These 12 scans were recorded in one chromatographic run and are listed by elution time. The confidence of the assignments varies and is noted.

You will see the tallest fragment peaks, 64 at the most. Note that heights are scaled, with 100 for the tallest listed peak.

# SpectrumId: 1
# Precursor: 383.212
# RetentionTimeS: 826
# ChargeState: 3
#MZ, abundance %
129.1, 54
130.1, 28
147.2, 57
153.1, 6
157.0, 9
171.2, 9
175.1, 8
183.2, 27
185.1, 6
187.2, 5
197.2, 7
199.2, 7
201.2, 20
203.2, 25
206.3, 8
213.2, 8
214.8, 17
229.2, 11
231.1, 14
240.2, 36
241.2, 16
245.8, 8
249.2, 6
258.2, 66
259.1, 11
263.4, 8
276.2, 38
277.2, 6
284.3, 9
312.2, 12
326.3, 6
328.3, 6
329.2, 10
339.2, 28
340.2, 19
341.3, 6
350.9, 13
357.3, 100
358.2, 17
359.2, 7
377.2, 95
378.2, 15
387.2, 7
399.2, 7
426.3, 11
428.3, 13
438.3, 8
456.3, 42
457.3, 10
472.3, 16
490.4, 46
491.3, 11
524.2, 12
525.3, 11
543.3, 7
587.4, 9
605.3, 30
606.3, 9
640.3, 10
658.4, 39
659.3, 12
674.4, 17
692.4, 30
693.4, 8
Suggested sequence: KQ(+0.98)VVSDLTEK
Confidence in the match: confident
Mods: deamidation on Q2 | Backbone bonds with an ion: 8 of 9 | Protein match: Large ribosomal subunit protein uL10 (rplJ, B8I5N0) | Neutral mass: 1146.614 Da | Order not shown by the fragments: K1-Q2
Fragment matches: 129.1 (y1-H2O), 147.2 (y1), 240.2 (b2-H2O), 245.8 (y4 2+), 258.2 (b2), 276.2 (y2), 329.2 (a3), 339.2 (b3-H2O), 357.3 (b3), 358.2 (b3 13C), 377.2 (y3), 378.2 (y3 13C), 387.2 (y7-H2O 2+), 438.3 (b4-H2O), 456.3 (b4), 457.3 (b4 13C), 472.3 (y4-H2O), 490.4 (y4), 491.3 (y4 13C), 543.3 (b5), 605.3 (y5), 606.3 (y5 13C), 640.3 (b6-H2O), 658.4 (b6), 659.3 (b6 13C), 692.4 (y6), 693.4 (y6 13C)

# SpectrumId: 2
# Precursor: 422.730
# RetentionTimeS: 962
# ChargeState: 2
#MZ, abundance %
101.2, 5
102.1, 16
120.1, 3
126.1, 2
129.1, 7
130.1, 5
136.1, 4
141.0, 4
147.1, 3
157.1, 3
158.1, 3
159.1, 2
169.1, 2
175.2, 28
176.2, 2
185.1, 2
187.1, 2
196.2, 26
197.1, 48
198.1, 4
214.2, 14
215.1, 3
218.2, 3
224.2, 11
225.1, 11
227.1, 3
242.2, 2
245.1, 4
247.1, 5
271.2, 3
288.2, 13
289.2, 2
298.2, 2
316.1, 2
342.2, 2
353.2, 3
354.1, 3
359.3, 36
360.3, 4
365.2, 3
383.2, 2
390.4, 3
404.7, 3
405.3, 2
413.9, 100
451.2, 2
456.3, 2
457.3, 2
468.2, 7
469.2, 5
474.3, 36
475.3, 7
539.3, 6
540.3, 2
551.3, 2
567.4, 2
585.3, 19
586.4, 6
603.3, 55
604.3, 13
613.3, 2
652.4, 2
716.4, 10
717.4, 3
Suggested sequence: QLEDAIR
Confidence in the match: confident
Mods: none | Backbone bonds with an ion: 6 of 6 | Protein match: Uncharacterized protein (Ccel_0835, B8I8H9) | Neutral mass: 843.445 Da | Order not shown by the fragments: none
Fragment matches: 101.2 (a1), 157.1 (y1-H2O), 175.2 (y1), 214.2 (a2), 224.2 (b2-H2O), 242.2 (b2), 271.2 (y2-NH3), 288.2 (y2), 342.2 (y3-NH3), 353.2 (b3-H2O), 359.3 (y3), 360.3 (y3 13C), 413.9 (prec-H2O 2+), 456.3 (y4-H2O), 468.2 (b4-H2O), 474.3 (y4), 475.3 (y4 13C), 539.3 (b5-H2O), 585.3 (y5-H2O), 603.3 (y5), 604.3 (y5 13C), 652.4 (b6-H2O), 716.4 (y6), 717.4 (y6 13C)

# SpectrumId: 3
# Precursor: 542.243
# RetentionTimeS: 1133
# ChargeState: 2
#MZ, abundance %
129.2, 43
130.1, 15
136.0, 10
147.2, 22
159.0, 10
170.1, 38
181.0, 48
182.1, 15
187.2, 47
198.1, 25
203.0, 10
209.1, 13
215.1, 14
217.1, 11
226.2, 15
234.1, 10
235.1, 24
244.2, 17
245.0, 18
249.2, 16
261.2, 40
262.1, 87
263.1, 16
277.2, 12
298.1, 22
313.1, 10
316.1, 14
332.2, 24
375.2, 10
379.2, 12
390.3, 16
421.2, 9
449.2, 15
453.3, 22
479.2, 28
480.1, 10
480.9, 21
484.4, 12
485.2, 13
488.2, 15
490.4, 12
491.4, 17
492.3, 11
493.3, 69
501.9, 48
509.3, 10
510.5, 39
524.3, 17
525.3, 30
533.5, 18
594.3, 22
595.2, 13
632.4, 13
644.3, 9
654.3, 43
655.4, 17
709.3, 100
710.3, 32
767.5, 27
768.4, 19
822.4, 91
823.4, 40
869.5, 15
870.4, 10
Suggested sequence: NM(+15.99)IDDFANK
Confidence in the match: confident
Mods: oxidation on M2 | Backbone bonds with an ion: 7 of 8 | Protein match: Uncharacterized protein (Ccel_0254, B8I561) | Neutral mass: 1082.471 Da | Order not shown by the fragments: N1-M2
Fragment matches: 129.2 (y1-H2O), 147.2 (y1), 234.1 (a2), 244.2 (y2-NH3 or b2-H2O), 245.0 (b2-NH3), 261.2 (y2), 262.1 (b2), 332.2 (y3), 375.2 (b3), 479.2 (y4), 480.1 (y4 13C), 490.4 (b4), 533.5 (prec-H2O 2+), 594.3 (y5), 709.3 (y6), 710.3 (y6 13C), 822.4 (y7)

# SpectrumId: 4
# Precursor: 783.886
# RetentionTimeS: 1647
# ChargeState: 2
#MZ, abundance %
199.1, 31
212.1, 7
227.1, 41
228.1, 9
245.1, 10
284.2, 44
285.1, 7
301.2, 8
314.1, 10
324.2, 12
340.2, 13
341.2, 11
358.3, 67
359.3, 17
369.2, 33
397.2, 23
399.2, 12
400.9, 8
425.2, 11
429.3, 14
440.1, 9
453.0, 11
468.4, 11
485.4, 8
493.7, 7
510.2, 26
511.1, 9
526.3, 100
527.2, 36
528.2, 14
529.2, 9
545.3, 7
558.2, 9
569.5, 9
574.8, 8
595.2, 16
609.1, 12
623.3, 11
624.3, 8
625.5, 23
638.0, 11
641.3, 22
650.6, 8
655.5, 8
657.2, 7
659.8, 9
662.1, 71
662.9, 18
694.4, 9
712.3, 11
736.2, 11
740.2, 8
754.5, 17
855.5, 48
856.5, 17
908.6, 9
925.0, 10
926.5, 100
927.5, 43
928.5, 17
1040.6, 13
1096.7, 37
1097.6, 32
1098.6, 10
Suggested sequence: EDPEGIATEVPAPNK
Confidence in the match: confident
Mods: none | Backbone bonds with an ion: 9 of 14 | Protein match: Large ribosomal subunit protein uL6 (rplF, B8I7Z4) | Neutral mass: 1565.757 Da | Order not shown by the fragments: E1-D2, P3-E4, G5-I6, P13-K15
Fragment matches: 227.1 (b2-H2O), 245.1 (b2), 314.1 (a3), 324.2 (b3-H2O), 340.2 (y3-H2O), 358.3 (y3), 359.3 (y3 13C), 429.3 (y4), 510.2 (b5-H2O), 511.1 (b5-H2O 13C), 526.3 (y5), 527.2 (y5 13C), 623.3 (b6-H2O), 625.5 (y6), 641.3 (b6), 662.1 (y13 2+), 694.4 (b7-H2O), 712.3 (b7), 754.5 (y7), 855.5 (y8), 856.5 (y8 13C), 926.5 (y9), 927.5 (y9 13C), 1096.7 (y11), 1097.6 (y11 13C)

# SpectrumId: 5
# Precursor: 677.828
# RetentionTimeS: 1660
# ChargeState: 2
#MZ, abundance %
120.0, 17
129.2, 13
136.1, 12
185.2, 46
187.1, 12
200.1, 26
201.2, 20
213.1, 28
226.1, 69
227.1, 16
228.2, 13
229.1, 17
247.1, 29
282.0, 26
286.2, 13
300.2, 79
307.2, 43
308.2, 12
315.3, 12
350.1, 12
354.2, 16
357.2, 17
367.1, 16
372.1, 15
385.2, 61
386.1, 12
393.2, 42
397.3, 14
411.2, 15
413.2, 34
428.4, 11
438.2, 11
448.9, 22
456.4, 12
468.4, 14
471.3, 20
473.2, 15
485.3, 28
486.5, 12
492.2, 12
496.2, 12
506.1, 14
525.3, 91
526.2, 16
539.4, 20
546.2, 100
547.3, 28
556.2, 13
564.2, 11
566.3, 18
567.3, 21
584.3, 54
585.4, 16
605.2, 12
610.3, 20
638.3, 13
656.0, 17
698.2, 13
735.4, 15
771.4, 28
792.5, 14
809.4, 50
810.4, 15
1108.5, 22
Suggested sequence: VLGDAQPQPSDID
Confidence in the match: confident
Mods: none | Backbone bonds with an ion: 6 of 12 | Protein match: Xylose isomerase domain protein TIM barrel (Ccel_0500, B8I6J0) | Neutral mass: 1353.641 Da | Order not shown by the fragments: V1-L2, G3-D4, P7-Q8, P9-D11, I12-D13
Fragment matches: 185.2 (a2), 213.1 (b2), 229.1 (y2-H2O), 247.1 (y2), 357.2 (a4), 385.2 (b4), 386.1 (b4 13C), 438.2 (b5-H2O), 456.4 (b5), 546.2 (y5), 547.3 (y5 13C), 566.3 (b6-H2O), 567.3 (b6-NH3), 584.3 (b6), 585.4 (b6 13C), 771.4 (y7), 809.4 (b8), 810.4 (b8 13C), 1108.5 (b11)

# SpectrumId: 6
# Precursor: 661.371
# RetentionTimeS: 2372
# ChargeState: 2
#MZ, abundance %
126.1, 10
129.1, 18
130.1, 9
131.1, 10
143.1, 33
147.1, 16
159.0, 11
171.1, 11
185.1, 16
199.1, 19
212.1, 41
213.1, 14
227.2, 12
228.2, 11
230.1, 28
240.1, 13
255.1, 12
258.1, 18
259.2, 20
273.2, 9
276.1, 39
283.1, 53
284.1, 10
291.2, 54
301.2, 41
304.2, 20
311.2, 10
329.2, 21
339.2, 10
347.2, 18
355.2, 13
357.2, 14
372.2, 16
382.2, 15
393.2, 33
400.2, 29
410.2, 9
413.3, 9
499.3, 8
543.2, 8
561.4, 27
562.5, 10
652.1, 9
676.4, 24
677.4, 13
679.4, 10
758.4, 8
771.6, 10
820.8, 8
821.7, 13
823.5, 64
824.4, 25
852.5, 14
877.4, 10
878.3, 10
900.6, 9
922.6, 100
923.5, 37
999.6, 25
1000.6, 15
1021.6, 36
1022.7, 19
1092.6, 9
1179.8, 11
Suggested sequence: AASAVVFDTLTVK
Confidence in the match: confident
Mods: none | Backbone bonds with an ion: 9 of 12 | Protein match: SLH domain-containing protein (Ccel_3398, B8I1Q1) | Neutral mass: 1320.727 Da | Order not shown by the fragments: T9-L10, T11-V12
Fragment matches: 129.1 (y1-H2O), 143.1 (b2), 147.1 (y1), 212.1 (b3-H2O), 230.1 (b3), 273.2 (a4), 283.1 (b4-H2O), 301.2 (b4), 347.2 (y3), 372.2 (a5), 382.2 (b5-H2O), 400.2 (b5), 499.3 (b6), 561.4 (y5), 562.5 (y5 13C), 676.4 (y6), 677.4 (y6 13C), 823.5 (y7), 824.4 (y7 13C), 922.6 (y8), 923.5 (y8 13C), 1021.6 (y9), 1022.7 (y9 13C), 1092.6 (y10), 1179.8 (y11)

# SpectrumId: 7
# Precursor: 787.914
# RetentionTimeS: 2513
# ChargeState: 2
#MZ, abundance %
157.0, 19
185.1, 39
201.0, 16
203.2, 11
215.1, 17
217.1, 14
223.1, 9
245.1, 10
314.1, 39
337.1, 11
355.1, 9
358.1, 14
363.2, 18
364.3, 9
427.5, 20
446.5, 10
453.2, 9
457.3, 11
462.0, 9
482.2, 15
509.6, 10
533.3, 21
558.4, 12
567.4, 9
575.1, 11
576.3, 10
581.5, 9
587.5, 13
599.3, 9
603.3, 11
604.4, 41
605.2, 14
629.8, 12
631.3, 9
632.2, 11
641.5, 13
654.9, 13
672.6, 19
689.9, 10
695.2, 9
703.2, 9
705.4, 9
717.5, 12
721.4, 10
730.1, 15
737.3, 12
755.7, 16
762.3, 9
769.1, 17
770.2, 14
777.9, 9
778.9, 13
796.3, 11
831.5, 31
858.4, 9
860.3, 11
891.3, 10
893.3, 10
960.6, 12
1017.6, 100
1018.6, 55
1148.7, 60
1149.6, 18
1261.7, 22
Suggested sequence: IAQ(+0.98)LMGENIAGLSTR
Confidence in the match: confident
Mods: deamidation on Q3 | Backbone bonds with an ion: 10 of 14 | Protein match: Alcohol dehydrogenase, iron-containing (DVU_2405, Q729E6) | Neutral mass: 1573.813 Da | Order not shown by the fragments: I1-A2, G11-L12, S13-R15
Fragment matches: 185.1 (b2), 314.1 (b3), 363.2 (y3), 533.3 (y5), 558.4 (b5), 604.4 (y6), 605.2 (y6 13C), 631.3 (y12 2+), 717.5 (y7), 778.9 (prec-H2O 2+), 831.5 (y8), 858.4 (b8), 960.6 (y9), 1017.6 (y10), 1018.6 (y10 13C), 1148.7 (y11), 1149.6 (y11 13C), 1261.7 (y12)

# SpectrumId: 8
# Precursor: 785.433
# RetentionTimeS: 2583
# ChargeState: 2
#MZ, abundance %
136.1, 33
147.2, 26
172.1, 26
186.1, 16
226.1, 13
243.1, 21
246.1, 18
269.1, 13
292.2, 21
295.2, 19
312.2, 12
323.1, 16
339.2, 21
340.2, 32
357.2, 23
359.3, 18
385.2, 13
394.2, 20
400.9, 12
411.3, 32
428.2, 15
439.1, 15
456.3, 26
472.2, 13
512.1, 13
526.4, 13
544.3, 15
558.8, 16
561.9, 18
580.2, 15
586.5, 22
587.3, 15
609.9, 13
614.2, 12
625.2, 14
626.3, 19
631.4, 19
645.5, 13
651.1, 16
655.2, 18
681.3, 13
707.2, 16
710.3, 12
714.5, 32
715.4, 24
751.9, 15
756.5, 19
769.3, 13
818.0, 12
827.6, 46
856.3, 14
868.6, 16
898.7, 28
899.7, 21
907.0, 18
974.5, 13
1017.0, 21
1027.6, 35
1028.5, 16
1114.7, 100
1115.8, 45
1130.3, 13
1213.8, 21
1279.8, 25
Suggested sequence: ANGNVSEALQNIIVK
Confidence in the match: confident
Mods: none | Backbone bonds with an ion: 12 of 14 | Protein match: Type 3a cellulose-binding domain protein (Ccel_1491, B8I218) | Neutral mass: 1568.851 Da | Order not shown by the fragments: A1-N2, N11-I12
Fragment matches: 147.2 (y1), 186.1 (b2), 226.1 (b3-NH3), 243.1 (b3), 246.1 (y2), 339.2 (b4-H2O), 340.2 (b4-NH3), 357.2 (b4), 359.3 (y3), 428.2 (a5), 456.3 (b5), 526.4 (b6-NH3), 586.5 (y5), 714.5 (y6), 827.6 (y7), 898.7 (y8), 1027.6 (y9), 1028.5 (y9 13C), 1114.7 (y10), 1115.8 (y10 13C), 1213.8 (y11)

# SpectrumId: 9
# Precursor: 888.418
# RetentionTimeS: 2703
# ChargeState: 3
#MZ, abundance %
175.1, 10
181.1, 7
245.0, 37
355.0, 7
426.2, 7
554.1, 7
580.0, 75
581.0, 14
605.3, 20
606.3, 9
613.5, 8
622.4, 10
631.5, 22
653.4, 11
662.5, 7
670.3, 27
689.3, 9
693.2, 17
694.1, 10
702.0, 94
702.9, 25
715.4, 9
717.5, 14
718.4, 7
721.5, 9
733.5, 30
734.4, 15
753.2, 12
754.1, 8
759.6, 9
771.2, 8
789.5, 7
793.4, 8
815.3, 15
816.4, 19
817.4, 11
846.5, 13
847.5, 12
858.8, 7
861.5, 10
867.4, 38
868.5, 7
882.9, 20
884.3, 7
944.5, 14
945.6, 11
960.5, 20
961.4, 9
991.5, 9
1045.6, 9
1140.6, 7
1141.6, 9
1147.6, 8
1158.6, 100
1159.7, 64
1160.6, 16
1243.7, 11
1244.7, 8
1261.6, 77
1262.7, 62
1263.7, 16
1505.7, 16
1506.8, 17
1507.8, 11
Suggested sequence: FTLW(+31.99)HVQTTDPM(+15.99)PTNIQSDIDR
Confidence in the match: leaning
Neutral mass: 2662.232 Da
Fragment matches: 175.1 (y1), 580.0 (y10 2+), 605.3 (y5), 606.3 (y5 13C), 631.5 (b10 2+), 653.4 (y11 2+), 702.0 (y12 2+), 715.4 (y6-H2O), 717.5 (b5), 718.4 (b5 13C), 733.5 (y6), 734.4 (y6 13C), 753.2 (b12 2+), 759.6 (y13 2+), 816.4 (b6), 817.4 (b6 13C), 846.5 (y7), 944.5 (b7), 960.5 (y8), 961.4 (y8 13C), 1045.6 (b8), 1140.6 (y10-H2O), 1141.6 (y10-NH3), 1158.6 (y10), 1159.7 (y10 13C), 1261.6 (b10), 1262.7 (b10 13C), 1505.7 (b12), 1506.8 (b12 13C)

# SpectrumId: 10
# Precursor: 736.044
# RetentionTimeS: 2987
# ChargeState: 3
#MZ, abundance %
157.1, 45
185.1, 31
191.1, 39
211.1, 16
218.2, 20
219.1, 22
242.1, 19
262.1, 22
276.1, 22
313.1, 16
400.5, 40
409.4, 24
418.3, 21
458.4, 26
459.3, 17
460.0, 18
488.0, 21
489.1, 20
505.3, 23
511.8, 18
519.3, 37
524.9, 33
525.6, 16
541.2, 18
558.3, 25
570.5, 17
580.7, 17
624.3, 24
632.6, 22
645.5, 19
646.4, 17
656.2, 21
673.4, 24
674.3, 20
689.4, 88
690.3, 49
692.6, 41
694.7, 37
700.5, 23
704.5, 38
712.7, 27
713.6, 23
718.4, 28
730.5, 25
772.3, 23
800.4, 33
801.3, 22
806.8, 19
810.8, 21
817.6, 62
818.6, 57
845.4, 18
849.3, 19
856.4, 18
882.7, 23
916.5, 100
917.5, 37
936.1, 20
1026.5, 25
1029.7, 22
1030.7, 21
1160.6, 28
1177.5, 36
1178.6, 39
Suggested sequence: AIGAFNVNNM(+15.99)EIVQGITEAAK
Confidence in the match: confident
Mods: oxidation on M10 | Backbone bonds with an ion: 12 of 20 | Protein match: Fructose-bisphosphate aldolase (Ccel_2222, B8I4R0) | Neutral mass: 2205.110 Da | Order not shown by the fragments: A1-I2, F5-V7, N8-M10, G15-I16, E18-A19, A20-K21
Fragment matches: 157.1 (a2), 185.1 (b2), 218.2 (y2), 242.1 (b3), 313.1 (b4), 409.4 (y8 2+), 418.3 (y4), 519.3 (y5), 524.9 (b10 2+), 673.4 (b7), 689.4 (y7), 690.3 (y7 13C), 800.4 (y8-NH3), 916.5 (y9), 917.5 (y9 13C), 1029.7 (y10), 1177.5 (b11)

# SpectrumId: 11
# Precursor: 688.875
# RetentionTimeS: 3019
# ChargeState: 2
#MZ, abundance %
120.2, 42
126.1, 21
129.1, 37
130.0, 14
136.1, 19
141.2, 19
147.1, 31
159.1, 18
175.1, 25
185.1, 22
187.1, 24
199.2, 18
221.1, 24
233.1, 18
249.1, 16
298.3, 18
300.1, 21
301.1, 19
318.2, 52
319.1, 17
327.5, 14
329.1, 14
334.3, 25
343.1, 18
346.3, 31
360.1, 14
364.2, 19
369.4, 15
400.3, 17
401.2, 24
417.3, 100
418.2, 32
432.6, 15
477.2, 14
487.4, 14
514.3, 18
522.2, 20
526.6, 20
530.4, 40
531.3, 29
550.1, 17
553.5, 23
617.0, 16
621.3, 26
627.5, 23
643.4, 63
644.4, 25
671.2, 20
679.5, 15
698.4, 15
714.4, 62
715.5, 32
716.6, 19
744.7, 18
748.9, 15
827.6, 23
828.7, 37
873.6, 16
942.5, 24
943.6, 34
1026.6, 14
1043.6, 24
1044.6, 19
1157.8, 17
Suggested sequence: AN(+0.98)FTDLALIVNGK
Confidence in the match: confident
Mods: deamidation on N2 | Backbone bonds with an ion: 9 of 12 | Protein match: Extracellular solute-binding protein family 1 (Ccel_0145, B8I4H9) | Neutral mass: 1375.735 Da | Order not shown by the fragments: A1-N2, T4-D5, N11-G12
Fragment matches: 120.2 (immonium F), 129.1 (y1-H2O), 147.1 (y1), 159.1 (a2), 187.1 (b2), 300.1 (y3-H2O), 318.2 (y3), 334.3 (b3), 400.3 (y4-NH3), 417.3 (y4), 418.2 (y4 13C), 522.2 (a5 or y10 2+), 530.4 (y5), 550.1 (b5), 643.4 (y6), 644.4 (y6 13C), 714.4 (y7), 715.5 (y7 13C), 827.6 (y8), 942.5 (y9 or b9-H2O), 1026.6 (y10-NH3), 1043.6 (y10), 1044.6 (y10 13C)

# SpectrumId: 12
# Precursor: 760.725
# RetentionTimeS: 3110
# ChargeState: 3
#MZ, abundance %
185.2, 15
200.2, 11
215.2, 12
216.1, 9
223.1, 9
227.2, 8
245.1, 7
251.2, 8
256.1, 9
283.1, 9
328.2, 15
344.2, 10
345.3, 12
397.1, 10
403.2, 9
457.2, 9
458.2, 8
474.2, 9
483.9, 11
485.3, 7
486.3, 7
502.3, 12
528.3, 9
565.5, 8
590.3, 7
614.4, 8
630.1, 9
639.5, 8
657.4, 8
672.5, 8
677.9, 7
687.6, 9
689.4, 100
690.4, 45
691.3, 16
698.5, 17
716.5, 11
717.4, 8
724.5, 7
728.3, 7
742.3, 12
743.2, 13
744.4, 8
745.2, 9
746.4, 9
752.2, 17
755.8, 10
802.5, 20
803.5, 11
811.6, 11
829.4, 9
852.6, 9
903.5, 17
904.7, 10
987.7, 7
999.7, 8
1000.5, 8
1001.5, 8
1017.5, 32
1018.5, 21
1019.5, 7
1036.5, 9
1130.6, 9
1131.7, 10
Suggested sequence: GTN(+0.98)EVTLLASYLNTLPENTTK
Confidence in the match: fairly confident
Mods: deamidation on N3 | Backbone bonds with an ion: 10 of 20 | Protein match: Cellulosome anchoring protein cohesin region (Ccel_0728, B8I7V0) | Neutral mass: 2279.153 Da | Order not shown by the fragments: G1-E4, T6-L7, A9-S10, P16-K21
Fragment matches: 256.1 (b3-H2O), 345.3 (y6 2+), 403.2 (b4), 474.2 (a5), 502.3 (b5), 689.4 (y6), 690.4 (y6 13C), 698.5 (b7-H2O), 716.5 (b7), 802.5 (y7), 803.5 (y7 13C), 829.4 (b8), 903.5 (y8), 904.7 (y8 13C), 987.7 (b10), 1017.5 (y9), 1018.5 (y9 13C), 1130.6 (y10)

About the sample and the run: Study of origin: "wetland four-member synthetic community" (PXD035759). Conditions of this sample: organism: Ruminiclostridium cellulolyticum + Desulfovibrio vulgaris + Methanospirillum hungatei + Methanosaeta concilii; strain: H10 + Hildenborough + JF-1 + GP6; material: cells (quad-culture cell pellet); medium: modified VM medium with 10 g/L cellulose. Protein cleavage by trypsin. Fragment spectra were generated by HCD and measured on LTQ Orbitrap Elite. Fragments were measured at unit resolution, so match them within 0.5 m/z.